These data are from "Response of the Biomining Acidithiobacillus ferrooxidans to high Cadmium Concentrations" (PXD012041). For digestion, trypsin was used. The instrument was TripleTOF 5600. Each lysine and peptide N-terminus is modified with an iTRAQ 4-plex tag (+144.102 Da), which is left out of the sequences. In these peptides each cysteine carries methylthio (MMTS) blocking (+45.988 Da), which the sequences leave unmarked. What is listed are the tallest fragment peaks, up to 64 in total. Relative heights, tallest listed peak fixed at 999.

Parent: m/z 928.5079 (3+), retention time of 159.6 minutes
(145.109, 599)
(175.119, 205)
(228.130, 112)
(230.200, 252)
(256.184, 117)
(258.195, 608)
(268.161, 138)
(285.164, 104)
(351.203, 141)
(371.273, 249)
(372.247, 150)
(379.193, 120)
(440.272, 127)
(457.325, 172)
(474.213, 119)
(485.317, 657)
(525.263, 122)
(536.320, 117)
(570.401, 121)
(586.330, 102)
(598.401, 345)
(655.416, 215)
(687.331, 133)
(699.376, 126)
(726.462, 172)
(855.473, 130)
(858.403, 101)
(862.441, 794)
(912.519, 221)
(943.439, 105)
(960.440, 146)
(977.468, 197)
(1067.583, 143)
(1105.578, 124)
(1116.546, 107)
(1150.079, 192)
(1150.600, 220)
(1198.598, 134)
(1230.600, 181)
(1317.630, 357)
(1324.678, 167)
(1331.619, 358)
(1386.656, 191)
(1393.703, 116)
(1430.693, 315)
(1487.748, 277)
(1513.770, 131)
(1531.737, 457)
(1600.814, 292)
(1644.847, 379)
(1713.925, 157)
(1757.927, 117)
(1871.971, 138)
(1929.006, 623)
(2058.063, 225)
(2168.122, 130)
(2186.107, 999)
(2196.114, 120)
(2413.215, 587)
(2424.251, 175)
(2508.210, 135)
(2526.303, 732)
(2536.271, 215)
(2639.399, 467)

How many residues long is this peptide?
The peptide is 23 residues long.

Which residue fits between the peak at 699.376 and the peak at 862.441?
Delta = 163.065; match: tyrosine (Y) (residue mass 163.063).

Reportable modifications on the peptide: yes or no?
None.

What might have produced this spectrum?
  IINLGAEGPILTVTNRDYYFLTR - 99%

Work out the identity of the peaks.
2186.107 y19, 862.441 y6, 2526.303 y22, 485.317 b3, 1929.006 y16, 258.195 b1, 145.109 cleaved tag, 2413.215 y21, 1531.737 y12-NH3, 1644.847 y13-NH3, 1331.619 y10-NH3, 598.401 b4, 1430.693 y11-NH3, 230.200 a1, 371.273 b2, 2058.063 y17, 912.519 b8, 655.416 b5, 175.119 y1, 977.468 y7, 1150.079 y20(2+), 1230.600 y9-NH3, 457.325 a3, 726.462 b6, 960.440 y7-NH3, 1871.971 y15, 1198.598 y21-NH3(2+), 2168.122 y19-H2O, 699.376 y5, 1757.927 y14-NH3, 536.320 y4, 228.130 internal IN, 1116.546 y8-NH3